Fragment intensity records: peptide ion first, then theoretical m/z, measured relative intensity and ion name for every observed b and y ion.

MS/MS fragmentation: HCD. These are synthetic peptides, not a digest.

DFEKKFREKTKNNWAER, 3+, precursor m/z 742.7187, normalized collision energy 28
m/z 175.119 (I=424) (y1)
m/z 263.103 (I=333) (b2)
m/z 304.162 (I=61) (y2)
m/z 375.199 (I=91) (y3)
m/z 392.145 (I=121) (b3)
m/z 459.233 (I=91) (y7^2+)
m/z 476.256 (I=30) (b7^2+)
m/z 509.757 (I=121) (y8^2+)
m/z 540.777 (I=61) (b8^2+)
m/z 561.278 (I=91) (y4)
m/z 573.804 (I=121) (y9^2+)
m/z 604.825 (I=303) (b9^2+)
m/z 638.326 (I=61) (y10^2+)
m/z 648.335 (I=61) (b5)
m/z 655.349 (I=606) (b10^2+)
m/z 675.321 (I=182) (y5)
m/z 716.376 (I=212) (y11^2+)
m/z 719.396 (I=394) (b11^2+)
m/z 776.418 (I=121) (b12^2+)
m/z 789.364 (I=455) (y6)
m/z 789.910 (I=788) (y12^2+)
m/z 833.439 (I=121) (b13^2+)
m/z 853.958 (I=1000) (y13^2+)
m/z 917.459 (I=152) (y7)
m/z 918.005 (I=667) (y14^2+)
m/z 926.479 (I=61) (b14^2+)
m/z 982.527 (I=424) (y15^2+)
m/z 1018.506 (I=212) (y8)
m/z 1026.519 (I=212) (b16^2+)
m/z 1208.642 (I=30) (b9)

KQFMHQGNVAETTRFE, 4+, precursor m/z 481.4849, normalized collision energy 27
m/z 148.060 (I=250) (y1)
m/z 295.129 (I=40) (y2)
m/z 324.489 (I=10) (b8^3+)
m/z 327.166 (I=70) (y5^2+)
m/z 336.668 (I=20) (b5^2+)
m/z 400.697 (I=20) (b6^2+)
m/z 429.208 (I=30) (b7^2+)
m/z 451.230 (I=90) (y3)
m/z 457.887 (I=10) (b12^3+)
m/z 486.229 (I=990) (b8^2+)
m/z 535.270 (I=30) (b4)
m/z 535.764 (I=1000) (b9^2+)
m/z 543.604 (I=20) (b14^3+)
m/z 552.278 (I=250) (y4)
m/z 562.273 (I=10) (y10^2+)
m/z 571.282 (I=330) (b10^2+)
m/z 635.803 (I=90) (b11^2+)
m/z 653.325 (I=480) (y5)
m/z 672.329 (I=30) (b5)
m/z 782.368 (I=490) (y6)
m/z 853.405 (I=30) (y7)
m/z 971.452 (I=20) (b8)

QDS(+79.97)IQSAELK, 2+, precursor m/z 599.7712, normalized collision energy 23
m/z 147.113 (I=260) (y1)
m/z 244.093 (I=130) (b2)
m/z 260.197 (I=410) (y2)
m/z 389.239 (I=250) (y3)
m/z 411.091 (I=50) (b3)
m/z 460.277 (I=210) (y4)
m/z 524.175 (I=60) (b4)
m/z 535.742 (I=700) (y9^2+)
m/z 547.309 (I=990) (y5)
m/z 652.234 (I=40) (b5)
m/z 675.367 (I=1000) (y6)
m/z 788.451 (I=100) (y7)
m/z 955.450 (I=190) (y8)
m/z 1070.477 (I=240) (y9)

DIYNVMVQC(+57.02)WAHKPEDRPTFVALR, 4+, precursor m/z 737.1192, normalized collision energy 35
m/z 175.119 (I=790) (y1)
m/z 229.118 (I=631) (b2)
m/z 288.203 (I=105) (y2)
m/z 392.182 (I=158) (b3)
m/z 480.293 (I=290) (y8^2+)
m/z 506.225 (I=158) (b4)
m/z 522.623 (I=79) (y13^3+)
m/z 537.806 (I=395) (y9^2+)
m/z 602.328 (I=53) (y10^2+)
m/z 605.293 (I=105) (b5)
m/z 608.329 (I=53) (y15^3+)
m/z 650.854 (I=1000) (y11^2+)
m/z 661.672 (I=263) (y16^3+)
m/z 704.358 (I=290) (y17^3+)
m/z 714.902 (I=526) (y12^2+)
m/z 781.061 (I=974) (y19^3+)
m/z 783.431 (I=631) (y13^2+)
m/z 803.477 (I=132) (y7)
m/z 814.084 (I=395) (y20^3+)
m/z 818.950 (I=526) (y14^2+)
m/z 852.098 (I=342) (y21^3+)
m/z 906.453 (I=211) (y22^3+)
m/z 911.989 (I=342) (y15^2+)
m/z 959.578 (I=79) (y8)
m/z 992.005 (I=526) (y16^2+)
m/z 1056.034 (I=421) (y17^2+)
m/z 1105.568 (I=237) (y18^2+)
m/z 1171.088 (I=211) (y19^2+)

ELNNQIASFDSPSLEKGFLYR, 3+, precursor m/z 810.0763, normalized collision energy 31
m/z 175.119 (I=260) (y1)
m/z 243.134 (I=210) (b2)
m/z 338.182 (I=200) (y2)
m/z 392.229 (I=40) (y6^2+)
m/z 451.266 (I=140) (y3)
m/z 456.751 (I=20) (y7^2+)
m/z 471.220 (I=180) (b4)
m/z 513.293 (I=60) (y8^2+)
m/z 556.809 (I=100) (y9^2+)
m/z 598.335 (I=110) (y4)
m/z 599.278 (I=150) (b5)
m/z 605.335 (I=810) (y10^2+)
m/z 648.851 (I=950) (y11^2+)
m/z 655.356 (I=670) (y5)
m/z 706.364 (I=290) (y12^2+)
m/z 712.362 (I=40) (b6)
m/z 779.899 (I=330) (y13^2+)
m/z 783.451 (I=470) (y6)
m/z 823.415 (I=640) (y14^2+)
m/z 858.933 (I=1000) (y15^2+)
m/z 912.494 (I=360) (y7)
m/z 915.475 (I=350) (y16^2+)
m/z 979.505 (I=50) (y17^2+)
m/z 1025.578 (I=140) (y8)
m/z 1036.526 (I=50) (y18^2+)
m/z 1093.547 (I=40) (y19^2+)
m/z 1112.610 (I=200) (y9)
m/z 1209.663 (I=790) (y10)
m/z 1296.695 (I=310) (y11)
m/z 1411.722 (I=230) (y12)
m/z 1558.790 (I=60) (y13)
m/z 1645.822 (I=100) (y14)
m/z 1716.859 (I=100) (y15)
m/z 1829.943 (I=10) (y16)

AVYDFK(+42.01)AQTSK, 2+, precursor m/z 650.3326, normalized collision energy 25
m/z 147.113 (I=40) (y1)
m/z 171.113 (I=350) (b2)
m/z 234.145 (I=90) (y2)
m/z 334.176 (I=80) (b3)
m/z 335.193 (I=160) (y3)
m/z 426.235 (I=140) (y7^2+)
m/z 449.203 (I=90) (b4)
m/z 463.251 (I=120) (y4)
m/z 483.748 (I=10) (y8^2+)
m/z 534.288 (I=340) (y5)
m/z 565.280 (I=1000) (y9^2+)
m/z 596.271 (I=80) (b5)
m/z 614.814 (I=50) (y10^2+)
m/z 704.394 (I=310) (y6)
m/z 766.377 (I=60) (b6)
m/z 837.414 (I=30) (b7)
m/z 851.462 (I=340) (y7)
m/z 965.473 (I=30) (b8)
m/z 966.489 (I=600) (y8)
m/z 1066.520 (I=10) (b9)
m/z 1129.552 (I=800) (y9)

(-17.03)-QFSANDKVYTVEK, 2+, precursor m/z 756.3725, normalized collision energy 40
m/z 147.113 (I=990) (y1)
m/z 259.108 (I=450) (b2)
m/z 276.155 (I=790) (y2)
m/z 346.140 (I=1000) (b3)
m/z 375.224 (I=340) (y3)
m/z 417.177 (I=230) (b4)
m/z 433.753 (I=30) (y7^2+)
m/z 476.271 (I=370) (y4)
m/z 491.266 (I=30) (y8^2+)
m/z 531.220 (I=110) (b5)
m/z 569.264 (I=10) (b10^2+)
m/z 583.806 (I=10) (y10^2+)
m/z 627.322 (I=10) (y11^2+)
m/z 639.335 (I=320) (y5)
m/z 646.247 (I=270) (b6)
m/z 738.403 (I=160) (y6)
m/z 774.342 (I=70) (b7)
m/z 866.498 (I=70) (y7)
m/z 873.410 (I=400) (b8)
m/z 981.525 (I=70) (y8)
m/z 1036.473 (I=70) (b9)
m/z 1095.568 (I=20) (y9)

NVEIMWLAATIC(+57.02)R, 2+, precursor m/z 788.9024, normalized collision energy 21
m/z 175.119 (I=60) (y1)
m/z 214.119 (I=400) (b2)
m/z 335.150 (I=210) (y2)
m/z 343.161 (I=560) (b3)
m/z 448.234 (I=120) (y3)
m/z 456.245 (I=590) (b4)
m/z 549.281 (I=660) (y4)
m/z 587.286 (I=290) (b5)
m/z 620.318 (I=770) (y5)
m/z 682.347 (I=90) (y11^2+)
m/z 691.356 (I=1000) (y6)
m/z 773.365 (I=370) (b6)
m/z 804.440 (I=590) (y7)
m/z 886.449 (I=430) (b7)
m/z 957.486 (I=240) (b8)
m/z 990.519 (I=960) (y8)
m/z 1028.523 (I=220) (b9)
m/z 1121.559 (I=700) (y9)
m/z 1129.571 (I=90) (b10)
m/z 1234.644 (I=390) (y10)
m/z 1363.686 (I=280) (y11)

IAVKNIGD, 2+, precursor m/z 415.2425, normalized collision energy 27
m/z 134.045 (I=170) (y1)
m/z 185.128 (I=600) (b2)
m/z 191.066 (I=170) (y2)
m/z 284.197 (I=30) (b3)
m/z 304.150 (I=20) (y3)
m/z 323.182 (I=40) (y6^2+)
m/z 348.724 (I=10) (b7^2+)
m/z 418.193 (I=70) (y4)
m/z 526.335 (I=190) (b5)
m/z 546.288 (I=330) (y5)
m/z 639.419 (I=80) (b6)
m/z 645.357 (I=1000) (y6)
m/z 696.440 (I=60) (b7)
m/z 716.394 (I=830) (y7)

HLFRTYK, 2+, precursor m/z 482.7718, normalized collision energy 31
m/z 147.113 (I=100) (y1)
m/z 251.150 (I=690) (b2)
m/z 277.664 (I=20) (b4^2+)
m/z 310.176 (I=40) (y2)
m/z 328.187 (I=50) (b5^2+)
m/z 398.219 (I=20) (b3)
m/z 409.719 (I=120) (b6^2+)
m/z 411.224 (I=30) (y3)
m/z 414.242 (I=30) (y6^2+)
m/z 554.320 (I=20) (b4)
m/z 567.325 (I=60) (y4)
m/z 655.367 (I=30) (b5)
m/z 714.393 (I=1000) (y5)
m/z 818.431 (I=60) (b6)
m/z 827.477 (I=770) (y6)

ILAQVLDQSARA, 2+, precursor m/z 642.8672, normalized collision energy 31
m/z 227.175 (I=650) (b2)
m/z 246.156 (I=50) (y2)
m/z 298.213 (I=170) (b3)
m/z 317.193 (I=60) (y3)
m/z 404.225 (I=120) (y4)
m/z 426.271 (I=160) (b4)
m/z 430.235 (I=20) (y8^2+)
m/z 494.265 (I=50) (y9^2+)
m/z 525.340 (I=130) (b5)
m/z 529.783 (I=50) (y10^2+)
m/z 532.284 (I=280) (y5)
m/z 586.325 (I=30) (y11^2+)
m/z 598.343 (I=20) (b11^2+)
m/z 638.424 (I=20) (b6)
m/z 647.311 (I=480) (y6)
m/z 760.395 (I=1000) (y7)
m/z 859.463 (I=700) (y8)
m/z 987.522 (I=320) (y9)
m/z 1058.559 (I=820) (y10)
m/z 1171.643 (I=70) (y11)

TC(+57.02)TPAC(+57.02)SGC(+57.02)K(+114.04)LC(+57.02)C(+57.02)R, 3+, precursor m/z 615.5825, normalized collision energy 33
m/z 175.119 (I=80) (y1)
m/z 262.086 (I=410) (b2)
m/z 335.150 (I=130) (y2)
m/z 363.133 (I=110) (b3)
m/z 425.705 (I=30) (y5^2+)
m/z 495.180 (I=380) (y3)
m/z 505.720 (I=30) (y6^2+)
m/z 534.231 (I=40) (y7^2+)
m/z 577.747 (I=60) (y8^2+)
m/z 608.264 (I=360) (y4)
m/z 657.762 (I=220) (y9^2+)
m/z 693.281 (I=140) (y10^2+)
m/z 741.807 (I=1000) (y11^2+)
m/z 792.331 (I=390) (y12^2+)
m/z 850.402 (I=160) (y5)
m/z 1010.433 (I=140) (y6)
m/z 1067.454 (I=230) (y7)
m/z 1154.486 (I=370) (y8)
m/z 1314.517 (I=210) (y9)
m/z 1385.554 (I=120) (y10)